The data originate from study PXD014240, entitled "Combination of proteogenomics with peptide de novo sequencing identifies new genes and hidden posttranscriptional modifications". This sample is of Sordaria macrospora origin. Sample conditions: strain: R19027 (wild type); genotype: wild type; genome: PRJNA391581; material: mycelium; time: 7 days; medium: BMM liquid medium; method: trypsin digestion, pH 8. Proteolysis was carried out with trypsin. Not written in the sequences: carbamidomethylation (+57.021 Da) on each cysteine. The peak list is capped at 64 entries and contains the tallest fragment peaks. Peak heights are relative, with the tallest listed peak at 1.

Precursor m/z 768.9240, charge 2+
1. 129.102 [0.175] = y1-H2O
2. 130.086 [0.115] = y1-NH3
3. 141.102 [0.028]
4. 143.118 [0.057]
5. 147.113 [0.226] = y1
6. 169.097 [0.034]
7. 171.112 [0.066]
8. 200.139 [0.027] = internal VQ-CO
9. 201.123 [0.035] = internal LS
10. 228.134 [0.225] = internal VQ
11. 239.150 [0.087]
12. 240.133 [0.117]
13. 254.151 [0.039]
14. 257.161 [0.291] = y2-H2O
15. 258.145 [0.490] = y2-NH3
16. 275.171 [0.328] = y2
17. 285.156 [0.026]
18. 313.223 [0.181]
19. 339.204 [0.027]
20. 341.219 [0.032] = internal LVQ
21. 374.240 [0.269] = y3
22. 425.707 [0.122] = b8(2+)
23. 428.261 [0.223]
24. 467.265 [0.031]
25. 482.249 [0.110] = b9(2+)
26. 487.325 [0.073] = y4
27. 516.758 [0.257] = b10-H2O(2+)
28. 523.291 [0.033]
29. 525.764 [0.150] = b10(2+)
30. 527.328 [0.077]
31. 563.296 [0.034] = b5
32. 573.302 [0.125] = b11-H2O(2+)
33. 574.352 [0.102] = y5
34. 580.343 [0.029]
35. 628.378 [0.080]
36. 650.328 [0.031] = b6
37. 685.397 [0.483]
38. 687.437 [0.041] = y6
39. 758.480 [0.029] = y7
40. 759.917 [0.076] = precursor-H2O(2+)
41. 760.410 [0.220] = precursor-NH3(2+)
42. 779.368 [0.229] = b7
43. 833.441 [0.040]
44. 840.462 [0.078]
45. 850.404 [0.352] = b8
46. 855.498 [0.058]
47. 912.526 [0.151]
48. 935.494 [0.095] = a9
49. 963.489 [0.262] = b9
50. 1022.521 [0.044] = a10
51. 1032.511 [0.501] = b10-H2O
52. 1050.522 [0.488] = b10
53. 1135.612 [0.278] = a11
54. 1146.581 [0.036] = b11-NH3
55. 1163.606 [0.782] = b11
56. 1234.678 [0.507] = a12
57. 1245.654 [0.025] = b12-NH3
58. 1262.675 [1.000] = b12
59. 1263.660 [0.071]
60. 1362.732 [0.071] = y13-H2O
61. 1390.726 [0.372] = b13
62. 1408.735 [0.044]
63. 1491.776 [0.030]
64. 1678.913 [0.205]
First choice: RAAYTSEALSLVQK
Match probability: 0.99
Modified residues: none
Formula: C67H113N19O22
Theoretical neutral mass: 1535.8308 Da
Intensity explained: 79%
Cleavages seen: 9 of 13
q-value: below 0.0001
From protein: GCS light chain (SMACR_06511, A0A8S8ZF87)
Organism: Sordaria macrospora